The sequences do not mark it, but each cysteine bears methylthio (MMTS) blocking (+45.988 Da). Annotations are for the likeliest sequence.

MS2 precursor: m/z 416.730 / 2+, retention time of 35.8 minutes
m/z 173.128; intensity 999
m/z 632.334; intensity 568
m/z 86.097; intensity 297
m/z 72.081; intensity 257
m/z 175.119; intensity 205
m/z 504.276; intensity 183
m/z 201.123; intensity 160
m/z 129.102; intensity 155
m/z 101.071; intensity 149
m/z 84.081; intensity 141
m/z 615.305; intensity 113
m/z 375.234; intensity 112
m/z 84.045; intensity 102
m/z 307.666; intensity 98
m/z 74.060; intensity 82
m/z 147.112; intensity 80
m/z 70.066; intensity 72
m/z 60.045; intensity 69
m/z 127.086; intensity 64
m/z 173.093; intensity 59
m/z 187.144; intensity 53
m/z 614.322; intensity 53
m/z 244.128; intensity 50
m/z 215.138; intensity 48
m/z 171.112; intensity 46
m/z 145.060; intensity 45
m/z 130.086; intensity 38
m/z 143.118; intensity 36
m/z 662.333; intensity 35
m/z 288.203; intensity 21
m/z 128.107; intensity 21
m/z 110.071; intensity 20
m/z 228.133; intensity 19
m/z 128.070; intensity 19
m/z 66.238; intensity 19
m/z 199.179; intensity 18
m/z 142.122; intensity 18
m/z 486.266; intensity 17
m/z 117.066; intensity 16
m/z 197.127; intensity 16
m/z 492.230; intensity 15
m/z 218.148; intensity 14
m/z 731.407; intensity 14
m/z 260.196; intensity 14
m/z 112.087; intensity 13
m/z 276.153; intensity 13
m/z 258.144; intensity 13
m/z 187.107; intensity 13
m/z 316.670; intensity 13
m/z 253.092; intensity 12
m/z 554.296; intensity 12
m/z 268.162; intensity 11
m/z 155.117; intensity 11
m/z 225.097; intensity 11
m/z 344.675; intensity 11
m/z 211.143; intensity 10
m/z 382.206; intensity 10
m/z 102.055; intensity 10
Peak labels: 60.045 (imm(S)), 72.081 (imm(V)), 74.060 (a1), 84.045 (imm(E-H2O)), 86.097 (imm(L/I)), 101.071 (imm(Q)), 102.055 (imm(E)), 112.087 (imm(R-NH3)), 173.128 (a2), 175.119 (y1), 201.123 (b2), 228.133 (internal VQ), 244.128 (y4-NH3^2+), 288.203 (y2), 307.666 (y5-H2O^2+), 316.670 (y5^2+), 375.234 (y3), 486.266 (y4-H2O), 504.276 (y4), 614.322 (y5-H2O), 615.305 (y5-NH3), 632.334 (y5), 731.407 (y6)
Peptide call: TVQESLR - high
Formula: C34H61N11O13 | Bonds covered: 6 of 6 | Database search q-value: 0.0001 | From protein: Alpha-1,2-mannosyltransferase MNN5 (MNN5, P46982) | Residues: 115-121 | Species: Saccharomyces cerevisiae | Observed mass: 831.445 Da | Residues whose order the peaks leave open: none

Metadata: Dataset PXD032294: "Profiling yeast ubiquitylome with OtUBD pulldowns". The sample originates from Saccharomyces cerevisiae. Proteins were digested with trypsin. Spectra were acquired on Q Exactive.